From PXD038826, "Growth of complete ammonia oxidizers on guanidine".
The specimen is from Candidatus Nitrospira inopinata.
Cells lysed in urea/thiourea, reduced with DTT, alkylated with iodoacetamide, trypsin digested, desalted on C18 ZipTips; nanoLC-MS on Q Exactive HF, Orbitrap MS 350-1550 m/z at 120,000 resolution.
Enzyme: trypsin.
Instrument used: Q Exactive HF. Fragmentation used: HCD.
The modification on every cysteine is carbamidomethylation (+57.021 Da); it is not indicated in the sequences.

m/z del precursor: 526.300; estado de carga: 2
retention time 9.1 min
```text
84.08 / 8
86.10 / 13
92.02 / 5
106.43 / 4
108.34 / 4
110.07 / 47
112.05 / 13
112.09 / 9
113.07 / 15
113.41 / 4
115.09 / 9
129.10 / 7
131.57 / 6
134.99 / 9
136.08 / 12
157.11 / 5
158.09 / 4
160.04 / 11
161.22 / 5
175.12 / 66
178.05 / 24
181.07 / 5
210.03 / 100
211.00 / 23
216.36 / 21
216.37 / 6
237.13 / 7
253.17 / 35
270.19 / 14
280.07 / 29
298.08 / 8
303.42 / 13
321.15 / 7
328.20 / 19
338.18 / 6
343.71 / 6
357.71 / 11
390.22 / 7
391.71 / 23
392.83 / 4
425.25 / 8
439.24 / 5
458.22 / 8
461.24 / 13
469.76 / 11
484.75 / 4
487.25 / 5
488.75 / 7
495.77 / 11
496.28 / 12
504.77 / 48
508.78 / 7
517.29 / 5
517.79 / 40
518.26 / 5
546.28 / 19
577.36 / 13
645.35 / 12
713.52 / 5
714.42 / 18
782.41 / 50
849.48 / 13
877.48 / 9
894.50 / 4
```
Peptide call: IRHVAHYR, 0.99
Calculated mass: 1050.5835 Da
Share of listed intensity explained: 49%
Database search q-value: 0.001
Measured neutral mass: 1050.585 Da
Order not shown by the fragments: none
Assigned peaks:
```text
84.08 / 8 none
86.10 / 13 imm L/I
92.02 / 5 none
106.43 / 4 none
108.34 / 4 none
110.07 / 47 imm H
112.05 / 13 none
112.09 / 9 imm R-NH3
113.07 / 15 none
113.41 / 4 none
115.09 / 9 none
129.10 / 7 none
131.57 / 6 none
134.99 / 9 none
136.08 / 12 imm Y
157.11 / 5 y1-H2O
158.09 / 4 y1-NH3
160.04 / 11 none
161.22 / 5 none
175.12 / 66 y1
178.05 / 24 none
181.07 / 5 none
210.03 / 100 none
211.00 / 23 none
216.36 / 21 none
216.37 / 6 none
237.13 / 7 int HV
253.17 / 35 b2-NH3
270.19 / 14 b2
280.07 / 29 none
298.08 / 8 none
303.42 / 13 none
321.15 / 7 y2-NH3
328.20 / 19 none
338.18 / 6 y2
343.71 / 6 none
357.71 / 11 b6++
390.22 / 7 b3-NH3
391.71 / 23 y6++
392.83 / 4 none
425.25 / 8 none
439.24 / 5 b7++
458.22 / 8 y3-NH3
461.24 / 13 y7-NH3++
469.76 / 11 y7++
484.75 / 4 none
487.25 / 5 none
488.75 / 7 none
495.77 / 11 none
496.28 / 12 none
504.77 / 48 none
508.78 / 7 none
517.29 / 5 precursor-H2O++
517.79 / 40 precursor-NH3++
518.26 / 5 none
546.28 / 19 y4
577.36 / 13 b5
645.35 / 12 y5
713.52 / 5 none
714.42 / 18 b6
782.41 / 50 y6
849.48 / 13 none
877.48 / 9 b7
894.50 / 4 none
```